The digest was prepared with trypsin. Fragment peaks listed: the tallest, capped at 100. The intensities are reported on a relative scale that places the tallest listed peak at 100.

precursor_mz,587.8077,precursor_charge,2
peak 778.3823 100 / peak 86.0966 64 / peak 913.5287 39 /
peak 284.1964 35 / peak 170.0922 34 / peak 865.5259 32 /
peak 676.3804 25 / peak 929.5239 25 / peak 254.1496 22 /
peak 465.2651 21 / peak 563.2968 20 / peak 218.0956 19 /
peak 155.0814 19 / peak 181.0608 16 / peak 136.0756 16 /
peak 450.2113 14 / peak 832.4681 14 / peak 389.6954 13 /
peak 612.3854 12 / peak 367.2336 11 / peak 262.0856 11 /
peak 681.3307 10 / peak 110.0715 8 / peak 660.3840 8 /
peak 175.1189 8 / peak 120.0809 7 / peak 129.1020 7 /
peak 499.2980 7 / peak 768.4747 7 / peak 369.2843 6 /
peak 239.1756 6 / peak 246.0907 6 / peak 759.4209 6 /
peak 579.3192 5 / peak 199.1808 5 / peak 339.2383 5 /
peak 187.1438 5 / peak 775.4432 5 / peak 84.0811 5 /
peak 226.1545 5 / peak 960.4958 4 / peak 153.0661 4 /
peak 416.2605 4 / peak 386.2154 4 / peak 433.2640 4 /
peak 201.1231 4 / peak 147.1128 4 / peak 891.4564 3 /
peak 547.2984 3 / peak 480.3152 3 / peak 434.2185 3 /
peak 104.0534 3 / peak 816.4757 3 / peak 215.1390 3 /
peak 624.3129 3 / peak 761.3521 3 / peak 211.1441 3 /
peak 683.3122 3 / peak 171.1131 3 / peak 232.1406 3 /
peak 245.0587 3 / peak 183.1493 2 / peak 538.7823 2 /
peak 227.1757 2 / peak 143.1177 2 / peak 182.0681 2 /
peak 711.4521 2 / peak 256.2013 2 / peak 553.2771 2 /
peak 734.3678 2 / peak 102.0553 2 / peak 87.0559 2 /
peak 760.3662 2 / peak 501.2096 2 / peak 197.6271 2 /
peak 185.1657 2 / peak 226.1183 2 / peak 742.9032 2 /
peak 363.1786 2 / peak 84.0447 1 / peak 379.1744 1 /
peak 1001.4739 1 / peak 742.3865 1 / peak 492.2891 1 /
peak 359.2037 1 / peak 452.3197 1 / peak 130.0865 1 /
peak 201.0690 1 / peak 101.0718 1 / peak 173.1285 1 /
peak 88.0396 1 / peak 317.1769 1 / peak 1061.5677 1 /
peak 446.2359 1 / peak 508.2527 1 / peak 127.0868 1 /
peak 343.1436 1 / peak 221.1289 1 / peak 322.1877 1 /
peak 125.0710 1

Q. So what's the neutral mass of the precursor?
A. 1173.601 Da. Working: subtract the proton mass 1.00728 from the m/z, then multiply by 2.

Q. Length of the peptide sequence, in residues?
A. Residue count: 11.

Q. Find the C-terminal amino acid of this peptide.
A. Arginine, i.e. R.

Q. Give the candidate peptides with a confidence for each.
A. NMPGVLIAM[Oxidation]GR
Match probability: 99%

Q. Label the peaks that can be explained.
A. 86.0966 imm. L/I, 87.0559 a1, 104.0534 imm. M, 175.1189 y1, 218.0956 a2, 232.1406 y2, 246.0907 b2, 254.1496 int(PGV), 343.1436 b3, 367.2336 int(PGVL), 379.1744 y3, 386.2154 y4-CH4SO, 433.2640 y9-CH4SO(2+), 450.2113 y4, 465.2651 y9(2+), 480.3152 int(PGVLI), 499.2980 y5-CH4SO, 563.2968 y5, 612.3854 y6-CH4SO, 676.3804 y6, 711.4521 y7-CH4SO, 768.4747 y8-CH4SO, 775.4432 y7, 832.4681 y8, 865.5259 y9-CH4SO, 929.5239 y9

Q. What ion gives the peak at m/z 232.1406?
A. The peak at m/z 232.1406 comes from y2, that is, the last 2 residues (GR), charge 1+.

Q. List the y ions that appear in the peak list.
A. y1, y2, y3, y4, y5, y6, y7, y8 and y9.